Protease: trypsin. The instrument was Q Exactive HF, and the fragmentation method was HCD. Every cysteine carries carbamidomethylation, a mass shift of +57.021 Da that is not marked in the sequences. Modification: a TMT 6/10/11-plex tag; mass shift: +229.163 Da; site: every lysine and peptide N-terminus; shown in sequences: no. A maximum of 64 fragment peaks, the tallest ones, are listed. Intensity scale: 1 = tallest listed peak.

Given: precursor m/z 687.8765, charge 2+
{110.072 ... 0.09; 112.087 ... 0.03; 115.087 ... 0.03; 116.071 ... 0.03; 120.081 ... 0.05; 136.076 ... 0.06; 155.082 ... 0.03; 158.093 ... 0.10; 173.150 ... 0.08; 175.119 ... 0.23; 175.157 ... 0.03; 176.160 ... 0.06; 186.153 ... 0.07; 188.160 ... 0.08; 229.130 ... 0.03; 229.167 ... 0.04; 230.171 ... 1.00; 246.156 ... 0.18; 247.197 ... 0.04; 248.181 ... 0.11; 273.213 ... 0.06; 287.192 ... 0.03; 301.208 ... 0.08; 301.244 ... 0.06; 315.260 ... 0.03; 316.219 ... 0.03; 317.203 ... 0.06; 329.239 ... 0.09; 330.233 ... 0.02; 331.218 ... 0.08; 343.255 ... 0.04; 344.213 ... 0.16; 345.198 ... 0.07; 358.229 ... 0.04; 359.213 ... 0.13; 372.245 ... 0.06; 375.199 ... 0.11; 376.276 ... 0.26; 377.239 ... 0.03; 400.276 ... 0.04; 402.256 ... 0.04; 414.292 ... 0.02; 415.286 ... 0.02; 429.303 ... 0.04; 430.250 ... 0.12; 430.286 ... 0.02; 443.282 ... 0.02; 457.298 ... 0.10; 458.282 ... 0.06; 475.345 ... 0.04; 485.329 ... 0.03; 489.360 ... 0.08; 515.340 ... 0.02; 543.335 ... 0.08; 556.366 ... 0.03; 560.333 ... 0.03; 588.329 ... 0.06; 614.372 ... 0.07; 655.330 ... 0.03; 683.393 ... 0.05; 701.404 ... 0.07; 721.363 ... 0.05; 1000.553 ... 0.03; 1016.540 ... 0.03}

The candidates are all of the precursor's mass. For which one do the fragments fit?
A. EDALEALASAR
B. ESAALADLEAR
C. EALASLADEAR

(C)

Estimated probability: 0.99
Ions assigned:
Imm-R-NH3	112.087
y1-NH3	158.093
y1	175.119
y2-NH3	229.130
cleaved tag	230.171
y2	246.156
a1	331.218
b1	359.213
y3	375.199
a2	402.256
b2	430.250
a3	515.340
b3	543.335
b4	614.372
b5-H2O	683.393
b5	701.404
b8	1000.553
y10	1016.540